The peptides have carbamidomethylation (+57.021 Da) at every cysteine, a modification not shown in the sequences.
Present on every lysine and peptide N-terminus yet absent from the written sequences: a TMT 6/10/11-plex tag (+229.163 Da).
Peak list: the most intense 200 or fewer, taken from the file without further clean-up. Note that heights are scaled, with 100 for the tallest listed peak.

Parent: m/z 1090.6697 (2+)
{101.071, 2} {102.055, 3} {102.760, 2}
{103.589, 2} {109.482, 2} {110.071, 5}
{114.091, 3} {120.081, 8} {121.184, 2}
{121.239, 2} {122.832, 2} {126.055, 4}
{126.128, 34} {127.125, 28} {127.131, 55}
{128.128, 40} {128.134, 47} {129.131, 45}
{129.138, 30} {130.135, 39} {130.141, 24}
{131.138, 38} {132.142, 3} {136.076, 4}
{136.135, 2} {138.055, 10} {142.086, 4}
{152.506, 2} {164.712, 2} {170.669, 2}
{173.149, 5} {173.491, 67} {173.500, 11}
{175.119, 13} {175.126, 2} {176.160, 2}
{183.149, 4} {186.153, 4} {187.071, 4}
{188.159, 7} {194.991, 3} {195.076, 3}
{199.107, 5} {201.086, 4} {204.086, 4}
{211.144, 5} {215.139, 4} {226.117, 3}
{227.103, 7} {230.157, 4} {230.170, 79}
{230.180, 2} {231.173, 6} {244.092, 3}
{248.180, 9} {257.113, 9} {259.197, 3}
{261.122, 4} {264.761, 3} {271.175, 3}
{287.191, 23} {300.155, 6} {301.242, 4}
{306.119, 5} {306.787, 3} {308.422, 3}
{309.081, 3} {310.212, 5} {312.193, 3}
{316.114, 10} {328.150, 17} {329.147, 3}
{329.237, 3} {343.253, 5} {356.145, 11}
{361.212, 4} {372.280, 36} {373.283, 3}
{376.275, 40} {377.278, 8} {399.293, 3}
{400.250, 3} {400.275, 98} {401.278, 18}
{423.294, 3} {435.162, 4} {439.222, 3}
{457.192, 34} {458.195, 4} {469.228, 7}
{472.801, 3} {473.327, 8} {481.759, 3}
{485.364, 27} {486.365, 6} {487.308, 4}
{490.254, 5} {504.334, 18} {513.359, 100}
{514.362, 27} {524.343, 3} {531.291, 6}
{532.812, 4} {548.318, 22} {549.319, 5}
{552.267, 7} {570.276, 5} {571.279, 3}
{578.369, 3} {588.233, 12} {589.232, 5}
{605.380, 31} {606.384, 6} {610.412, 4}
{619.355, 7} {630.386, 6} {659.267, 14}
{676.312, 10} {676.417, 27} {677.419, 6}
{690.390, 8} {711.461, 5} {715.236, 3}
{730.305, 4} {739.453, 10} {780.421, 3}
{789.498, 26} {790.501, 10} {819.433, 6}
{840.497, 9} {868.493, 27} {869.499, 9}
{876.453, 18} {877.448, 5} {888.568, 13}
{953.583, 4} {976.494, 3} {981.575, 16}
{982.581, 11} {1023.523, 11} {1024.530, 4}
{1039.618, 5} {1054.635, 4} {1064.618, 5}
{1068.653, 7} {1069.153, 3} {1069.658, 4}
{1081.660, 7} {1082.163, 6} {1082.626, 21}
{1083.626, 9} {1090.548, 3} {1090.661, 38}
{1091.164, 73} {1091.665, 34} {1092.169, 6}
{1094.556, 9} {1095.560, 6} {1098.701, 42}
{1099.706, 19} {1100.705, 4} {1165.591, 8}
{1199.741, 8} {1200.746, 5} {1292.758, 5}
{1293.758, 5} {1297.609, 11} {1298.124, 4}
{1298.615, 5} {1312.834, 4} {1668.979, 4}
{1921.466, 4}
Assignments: 376.275 [y1 +K]; 504.334 [y2 +Q]; 605.380 [y3 +T]; 676.417 [y4 +A]; 789.498 [y5 +L]; 888.568 [y6 +V]; 1098.701 [y8 +PL]; 1199.741 [y9 +T]; 1312.834 [y10 +L]; 287.191 [b1 +G]; 400.275 [b2 +L]; 513.359 [b3 +L]; 610.412 [b4 +P]; 739.453 [b5 +E]; 868.493 [b6 +E]; 981.575 [b7 +L]; 1082.626 [b8 +T]; 1292.758 [b10 +PL]; 487.308 [y2-NH3]; 1064.618 [b8-H2O]; 259.197 [a1]; 372.280 [a2]; 485.364 [a3]; 711.461 [a5]; 840.497 [a6]; 953.583 [a7]; 1054.635 [a8]; 1081.660 [parent-H2O++]; 1090.661 [parent++]; 183.149 [int LP-CO]; 199.107 [int TP]; 211.144 [int LP]; 215.139 [int LT]; 227.103 [int PE]; 310.212 [int PLV]; 312.193 [int LTP]; 356.145 [int PEE]; 423.294 [int PLVL]; 469.228 [int LPEE]; 570.276 [int PEELT]; 101.071 [Imm-Q]; 102.055 [Imm-E]; 230.170 [whole tag]; 126.128 [reporter ion]; 127.125 [reporter ion]; 127.131 [reporter ion]; 128.128 [reporter ion]; 128.134 [reporter ion]; 129.131 [reporter ion]; 129.138 [reporter ion]; 130.135 [reporter ion]; 130.141 [reporter ion]; 131.138 [reporter ion]; 132.142 [reporter ion M+1]; 231.173 [whole tag M+1]; 373.283 [a2 M+1]; 377.278 [y1 M+1]; 401.278 [b2 M+1]; 486.365 [a3 M+1]; 514.362 [b3 M+1]; 571.279 [int PEELT M+1]; 606.384 [y3 M+1]; 677.419 [y4 M+1]; 790.501 [y5 M+1]; 869.499 [b6 M+1]; 982.581 [b7 M+1]; 1082.163 [parent-H2O++ M+1]; 1083.626 [b8 M+1]; 1091.164 [parent++ M+1]; 1091.665 [parent++ M+2]; 1092.169 [parent++ M+3]; 1099.706 [y8 M+1]; 1100.705 [y8 M+2]; 1200.746 [y9 M+1]; 1293.758 [b10 M+1]
Putative peptide: GLLPEELTPLVLATQK 0.99
Theoretical neutral mass: 2179.3234 Da
Precursor error: +0.7 ppm
Share of listed intensity explained: 71%
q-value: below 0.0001
Precursor neutral mass: 2179.325 Da

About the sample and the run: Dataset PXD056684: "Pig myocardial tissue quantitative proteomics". The biological source of the sample is Sus scrofa domesticus. Recorded for this sample: strain: Large White; material: myocardial tissue. Enzyme used for proteolysis: trypsin. Fragment spectra were generated by HCD and measured on Orbitrap Fusion.